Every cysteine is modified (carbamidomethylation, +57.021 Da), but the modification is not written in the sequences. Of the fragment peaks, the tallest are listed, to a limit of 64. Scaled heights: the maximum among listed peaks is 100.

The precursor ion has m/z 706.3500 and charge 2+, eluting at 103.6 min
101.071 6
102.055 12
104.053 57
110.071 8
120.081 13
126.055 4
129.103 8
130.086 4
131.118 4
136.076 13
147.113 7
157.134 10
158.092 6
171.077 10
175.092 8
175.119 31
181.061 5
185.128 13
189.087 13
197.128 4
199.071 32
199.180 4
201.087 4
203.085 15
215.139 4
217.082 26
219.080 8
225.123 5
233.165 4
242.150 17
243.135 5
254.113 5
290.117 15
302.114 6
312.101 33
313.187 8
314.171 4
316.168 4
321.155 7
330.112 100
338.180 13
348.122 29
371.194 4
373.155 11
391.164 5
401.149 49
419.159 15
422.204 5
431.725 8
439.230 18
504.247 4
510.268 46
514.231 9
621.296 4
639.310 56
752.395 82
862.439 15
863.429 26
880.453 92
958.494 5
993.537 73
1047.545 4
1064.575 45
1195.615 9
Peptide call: ESMALQLEATYR
Assignment confidence: confident
PTMs: none
Formula: C60H98N16O21S
Calculated mass: 1410.6813 Da
Error: +2.9 ppm
Explained intensity: 88%
Bonds covered: 10 of 11
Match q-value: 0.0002
From protein: ATP synthase F(0) complex subunit B2, mitochondrial (asb-2, Q19126)
Organism: Caenorhabditis elegans
Precursor neutral mass: 1410.685 Da
Peak identities: Q immonium at 101.071 | a1 at 102.055 | M immonium at 104.053 | Y immonium at 136.076 | int AL-CO at 157.134 | y1-NH3 at 158.092 | int MA-CO at 175.092 | y1 at 175.119 | int AL at 185.128 | a2 at 189.087 | b2-H2O at 199.071 | int EA at 201.087 | int MA at 203.085 | int LE-CO at 215.139 | b2 at 217.082 | int SM at 219.080 | int LE-H2O at 225.123 | int LQ at 242.150 | int LE at 243.135 | int SMA at 290.117 | int ALQ at 313.187 | int LEA at 314.171 | int MAL at 316.168 | y2-NH3 at 321.155 | b3-H2O at 330.112 | y2 at 338.180 | b3 at 348.122 | int QLE at 371.194 | a4 at 391.164 | b4-H2O at 401.149 | b4 at 419.159 | y3-NH3 at 422.204 | y7-H2O²⁺ at 431.725 | y3 at 439.230 | y4 at 510.268 | b5-H2O at 514.231 | y5-H2O at 621.296 | y5 at 639.310 | y6 at 752.395 | y7-H2O at 862.439 | y7-NH3 at 863.429 | y7 at 880.453 | y8 at 993.537 | y9-NH3 at 1047.545 | y9 at 1064.575 | y10 at 1195.615

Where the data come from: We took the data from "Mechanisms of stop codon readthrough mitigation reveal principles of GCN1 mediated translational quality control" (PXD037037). Species listed for the study: Caenorhabditis elegans and Homo sapiens. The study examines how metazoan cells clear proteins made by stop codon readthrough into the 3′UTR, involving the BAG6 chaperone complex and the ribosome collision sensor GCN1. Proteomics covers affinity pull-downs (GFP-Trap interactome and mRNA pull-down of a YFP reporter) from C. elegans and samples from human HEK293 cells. The proteins were cleaved with trypsin. Peptides were fragmented with HCD and the spectra were recorded on Q Exactive HF.